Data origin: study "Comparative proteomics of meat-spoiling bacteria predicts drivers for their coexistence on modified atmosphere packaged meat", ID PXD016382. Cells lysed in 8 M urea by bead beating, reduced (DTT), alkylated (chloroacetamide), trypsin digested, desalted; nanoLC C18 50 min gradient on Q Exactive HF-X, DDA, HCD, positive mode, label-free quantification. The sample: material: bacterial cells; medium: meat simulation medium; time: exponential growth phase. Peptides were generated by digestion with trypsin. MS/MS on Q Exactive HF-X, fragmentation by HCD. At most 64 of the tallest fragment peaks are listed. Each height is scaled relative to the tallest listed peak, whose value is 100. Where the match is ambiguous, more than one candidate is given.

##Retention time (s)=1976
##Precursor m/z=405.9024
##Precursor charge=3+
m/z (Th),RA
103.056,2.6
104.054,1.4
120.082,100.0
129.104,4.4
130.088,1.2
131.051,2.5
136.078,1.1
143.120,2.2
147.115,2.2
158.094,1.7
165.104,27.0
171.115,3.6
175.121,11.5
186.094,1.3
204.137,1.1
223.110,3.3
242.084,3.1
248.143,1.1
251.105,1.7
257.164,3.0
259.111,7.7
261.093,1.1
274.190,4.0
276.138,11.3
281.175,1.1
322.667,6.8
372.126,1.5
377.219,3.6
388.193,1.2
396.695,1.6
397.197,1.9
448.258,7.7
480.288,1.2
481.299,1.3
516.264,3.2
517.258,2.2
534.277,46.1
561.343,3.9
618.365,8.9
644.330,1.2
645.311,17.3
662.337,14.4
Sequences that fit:
- QATKEPLVAMK (prob. 0.90)
Theoretical neutral mass: 1214.6693 Da | Precursor error: +13.2 ppm | Share of listed intensity explained: 5% | Bond coverage: 3 of 10 | Source protein: Extracellular solute-binding protein (C122C_0553, A0A9Q3XTF9) | Position in protein: 300-310 | Species: Leuconostoc gasicomitatum
Marked peaks:
mz,ion
104.054,M immonium
130.088,y1-NH3
147.115,y1
281.175,y5++
448.258,y4
561.343,y5